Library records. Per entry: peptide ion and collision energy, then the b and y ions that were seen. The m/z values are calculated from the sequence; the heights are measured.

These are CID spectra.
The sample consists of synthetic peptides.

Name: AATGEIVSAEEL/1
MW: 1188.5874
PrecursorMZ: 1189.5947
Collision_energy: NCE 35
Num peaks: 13
430.193 1 b5
543.277 6 b6
642.346 21 b7
647.325 11 y6
729.378 10 b8
760.409 3 y7
800.415 22 b9
889.451 1 y8
929.457 42 b10
946.473 3 y9
1047.520 7 y10
1058.500 100 b11
1118.558 2 y11

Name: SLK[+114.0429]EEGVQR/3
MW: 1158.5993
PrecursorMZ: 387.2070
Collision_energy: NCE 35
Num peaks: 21
175.119 4 y1
201.123 17 b2
201.627 2 y3++
222.134 1 b3++
230.137 4 y4++
286.656 4 b4++
294.659 2 y5++
303.178 21 y2
351.177 8 b5++
359.180 4 y6++
379.688 3 b6++
402.246 6 y3
429.222 5 b7++
443.261 4 b3
459.267 20 y4
480.249 100 y7++
493.251 1 b8++
536.791 1 y8++
572.304 3 b4
588.310 4 y5
701.346 2 b5

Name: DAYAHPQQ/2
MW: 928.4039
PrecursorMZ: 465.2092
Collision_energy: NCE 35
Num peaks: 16
147.076 13 y1
187.071 30 b2
275.135 2 y2
328.145 2 b6++
350.135 39 b3
372.188 60 y3
392.175 4 b7++
407.696 31 y7++
421.172 21 b4
509.247 17 y4
558.231 24 b5
580.284 81 y5
655.283 1 b6
743.347 100 y6
783.342 38 b7
814.384 2 y7

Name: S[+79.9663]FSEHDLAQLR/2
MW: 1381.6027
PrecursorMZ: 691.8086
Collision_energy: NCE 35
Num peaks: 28
288.203 10 y2
300.695 1 y5++
315.074 8 b2
358.208 2 y6++
392.121 2 b6++
402.106 2 b3
416.262 20 y3
426.738 18 y7++
448.663 1 b7++
484.181 3 b8++
487.299 41 y4
491.259 11 y8++
531.149 4 b4
534.775 94 y9++
548.211 3 b9++
600.383 48 y5
604.753 4 b10++
608.309 100 y10++
668.208 11 b5
715.410 38 y6
783.234 12 b6
852.469 34 y7
896.319 10 b7
967.356 4 b8
981.511 17 y8
1068.543 6 y9
1095.414 6 b9
1208.498 27 b10

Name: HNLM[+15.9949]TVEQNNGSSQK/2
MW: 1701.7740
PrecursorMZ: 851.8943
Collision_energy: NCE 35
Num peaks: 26
252.109 17 b2
362.203 12 y3
365.193 17 b3
506.257 21 y5
512.229 12 b4
613.276 8 b5
620.300 25 y6
669.801 8 y12++
712.345 42 b6
734.343 33 y7
783.365 12 y14++
841.387 25 b7
862.401 21 y8
969.446 17 b8
991.444 100 y9
1083.489 17 b9
1090.512 25 y10
1191.560 50 y11
1197.532 12 b10
1254.553 12 b11
1338.595 25 y12
1341.585 8 b12
1428.617 8 b13
1451.679 50 y13
1556.676 8 b14
1565.722 8 y14

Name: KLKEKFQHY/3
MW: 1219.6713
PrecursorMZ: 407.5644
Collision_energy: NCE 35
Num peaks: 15
182.081 20 y1
242.186 4 b2
297.637 6 y4++
314.213 4 b5++
319.140 6 y2
361.685 6 y5++
370.281 2 b3
387.747 2 b6++
447.199 4 y3
490.253 35 y7++
499.324 4 b4
520.306 80 b8++
546.795 100 y8++
594.267 9 y4
851.405 2 y6

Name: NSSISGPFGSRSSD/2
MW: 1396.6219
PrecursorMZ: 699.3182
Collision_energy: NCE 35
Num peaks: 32
202.082 4 b2
221.077 2 y2
289.114 5 b3
308.109 6 y3
378.170 2 y7++
402.198 10 b4
426.696 7 y8++
455.207 7 y9++
464.210 13 y4
489.230 14 b5
498.723 10 y10++
545.767 5 b11++
546.252 11 b6
551.242 18 y5
555.265 12 y11++
589.283 25 b12++
598.781 43 y12++
608.263 45 y6
632.799 15 b13++
642.297 35 y13++
643.305 26 b7
755.332 10 y7
790.373 7 b8
847.394 3 b9
852.385 45 y8
909.406 61 y9
934.427 5 b10
996.438 100 y10
1090.528 10 b11
1109.522 17 y11
1177.560 3 b12
1196.554 14 y12

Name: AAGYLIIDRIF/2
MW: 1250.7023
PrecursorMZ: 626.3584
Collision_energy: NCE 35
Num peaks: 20
279.170 9 y2
363.166 7 b4
435.271 8 y3
476.250 23 b5
487.277 62 b9++
526.811 3 y8++
543.819 100 b10++
550.298 21 y4
555.321 4 y9++
589.334 38 b6
590.840 14 y10++
663.382 53 y5
702.419 11 b7
776.466 40 y6
817.445 6 b8
889.551 23 y7
973.547 59 b9
1052.614 1 y8
1086.631 33 b10
1109.635 2 y9

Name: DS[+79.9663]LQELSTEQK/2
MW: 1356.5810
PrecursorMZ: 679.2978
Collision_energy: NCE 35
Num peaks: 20
275.171 7 y2
283.033 1 b2
396.117 2 b3
404.214 10 y3
481.743 5 y8++
505.262 37 y4
524.175 10 b4
538.285 2 y9++
592.294 100 y5
621.784 39 y10++
653.218 20 b5
705.378 40 y6
766.302 10 b6
834.420 38 y7
853.334 8 b7
954.382 2 b8
962.479 20 y8
1075.563 3 y9
1083.424 2 b9
1211.483 3 b10

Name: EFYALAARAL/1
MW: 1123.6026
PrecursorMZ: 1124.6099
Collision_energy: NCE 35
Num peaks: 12
359.240 2 y3
430.277 1 y4
501.314 1 y5
614.398 4 y6
624.303 8 b5
685.436 3 y7
695.340 12 b6
766.377 8 b7
848.499 6 y8
922.478 85 b8
993.515 32 b9
995.567 100 y9

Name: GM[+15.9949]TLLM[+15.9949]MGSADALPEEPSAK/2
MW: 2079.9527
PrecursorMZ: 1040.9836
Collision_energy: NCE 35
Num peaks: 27
402.235 11 y4
531.277 6 y5
532.280 2 b5
660.320 2 y6
679.315 2 b6
757.373 100 y7
810.356 3 b7
867.377 1 b8
870.457 11 y8
938.955 1 y18++
941.494 7 y9
954.409 3 b9
1012.473 5 y19++
1025.446 3 b10
1056.521 9 y10
1127.558 5 y11
1140.473 5 b11
1211.510 6 b12
1214.590 6 y12
1271.611 12 y13
1324.595 45 b13
1402.652 3 y14
1549.687 3 y15
1550.690 4 b15
1662.771 3 y16
1679.733 9 b16
1934.854 2 b19

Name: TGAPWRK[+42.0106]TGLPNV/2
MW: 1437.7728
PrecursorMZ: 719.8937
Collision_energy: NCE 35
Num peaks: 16
232.129 1 y2
329.182 40 y3
442.266 2 y4
499.287 2 y5
555.806 3 b10++
600.335 2 y6
604.333 2 b11++
605.341 17 y10++
640.859 2 y11++
661.354 5 b12++
669.347 1 b6
839.452 3 b7
940.500 8 b8
997.521 3 b9
1110.605 100 b10
1112.621 1 y9